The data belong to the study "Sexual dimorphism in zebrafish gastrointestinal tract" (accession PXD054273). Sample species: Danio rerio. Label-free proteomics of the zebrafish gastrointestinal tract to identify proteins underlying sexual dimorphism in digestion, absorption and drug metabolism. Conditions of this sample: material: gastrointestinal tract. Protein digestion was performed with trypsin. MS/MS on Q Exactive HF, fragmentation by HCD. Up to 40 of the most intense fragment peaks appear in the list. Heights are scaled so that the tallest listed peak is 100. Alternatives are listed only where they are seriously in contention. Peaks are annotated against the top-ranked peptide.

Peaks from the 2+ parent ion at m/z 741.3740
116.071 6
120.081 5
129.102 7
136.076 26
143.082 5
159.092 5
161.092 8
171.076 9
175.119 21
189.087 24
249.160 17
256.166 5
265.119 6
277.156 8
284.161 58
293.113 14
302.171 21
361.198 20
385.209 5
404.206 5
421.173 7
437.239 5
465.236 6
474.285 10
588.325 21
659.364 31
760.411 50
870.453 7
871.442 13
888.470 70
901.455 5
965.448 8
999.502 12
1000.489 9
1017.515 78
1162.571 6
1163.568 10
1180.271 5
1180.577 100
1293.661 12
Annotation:
| m/z | ion |
|---|---|
| 175.119 | y1 +R |
| 361.198 | y2 +W |
| 474.285 | y3 +L |
| 588.325 | y4 +N |
| 659.364 | y5 +A |
| 760.411 | y6 +T |
| 888.470 | y7 +Q |
| 1017.515 | y8 +E |
| 1180.577 | y9 +Y |
| 1293.661 | y10 +I |
| 189.087 | b2 +ST |
| 302.171 | b3 +I |
| 465.236 | b4 +Y |
| 870.453 | y7-H2O |
| 871.442 | y7-NH3 |
| 999.502 | y8-H2O |
| 1000.489 | y8-NH3 |
| 1162.571 | y9-H2O |
| 171.076 | b2-H2O |
| 284.161 | b3-H2O |
| 161.092 | a2 |
| 437.239 | a4 |
| 249.160 | internal-IY-CO |
| 265.119 | internal-YE-CO |
| 277.156 | internal-IY |
| 293.113 | internal-YE |
| 421.173 | internal-YEQ |
| 136.076 | immonium Y |
| 159.092 | immonium W |
Peptide: STIYEQTANLWR
Estimated probability: 99%
Modifications: none
Molecular formula: C66H100N18O21
Share of listed intensity explained: 91%
Source protein: Acid sphingomyelinase-like phosphodiesterase (smpdl3b, A0A8M1P530)
Location: 151-162
Protein's organism: Danio rerio
Observed mass: 1480.733 Da